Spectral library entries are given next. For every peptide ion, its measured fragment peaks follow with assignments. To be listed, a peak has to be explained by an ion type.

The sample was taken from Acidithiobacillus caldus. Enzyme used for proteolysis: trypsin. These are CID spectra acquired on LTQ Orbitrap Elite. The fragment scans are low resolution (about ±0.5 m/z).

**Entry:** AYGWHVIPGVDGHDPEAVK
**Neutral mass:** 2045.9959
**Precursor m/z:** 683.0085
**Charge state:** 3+
Ion m/z|I|assignment
543.25|72.1|y5
605.10|100.0|y17^3
615.24|24.2|b5
658.32|26.5|y6
667.53|68.6|y13^2
714.35|25.6|b6
717.08|28.1|y14^2
827.35|42.1|b7
828.40|26.9|b7 isotope
907.23|23.4|y17^2
Est. probability: 0.99